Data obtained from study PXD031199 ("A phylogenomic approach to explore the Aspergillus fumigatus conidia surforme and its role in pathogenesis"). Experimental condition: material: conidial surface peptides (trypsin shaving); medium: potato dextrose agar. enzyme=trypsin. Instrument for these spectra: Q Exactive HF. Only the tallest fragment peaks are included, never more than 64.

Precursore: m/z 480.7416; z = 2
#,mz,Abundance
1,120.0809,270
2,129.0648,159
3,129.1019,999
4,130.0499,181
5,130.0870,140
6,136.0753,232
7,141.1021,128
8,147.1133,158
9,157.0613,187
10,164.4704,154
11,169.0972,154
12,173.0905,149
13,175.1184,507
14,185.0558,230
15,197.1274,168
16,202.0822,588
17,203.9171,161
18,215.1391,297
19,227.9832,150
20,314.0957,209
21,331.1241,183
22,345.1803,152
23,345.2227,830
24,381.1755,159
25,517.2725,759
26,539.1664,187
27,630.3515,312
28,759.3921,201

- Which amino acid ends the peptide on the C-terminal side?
  The residue is arginine (R).

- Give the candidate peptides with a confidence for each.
  1) SNEIGDGIR (prob. 99%)

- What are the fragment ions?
  y1 = 175.1184, y3 = 345.2227, y5 = 517.2725, y6 = 630.3515, y7 = 759.3921, b2 = 202.0822, b3 = 331.1241, b2-17 = 185.0558, b3-17 = 314.0957

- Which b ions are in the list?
  b2 and b3.

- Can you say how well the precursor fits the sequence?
  The mass error is +1.5 ppm, as the calculated m/z is 480.7409.

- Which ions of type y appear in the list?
  y1, y3, y5, y6 and y7.

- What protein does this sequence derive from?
  VWFA domain-containing protein (IFM46972_05207, A0A8H3NPG1, Aspergillus udagawae), residues 381 to 389; the same sequence is also encoded elsewhere (other genes: 3).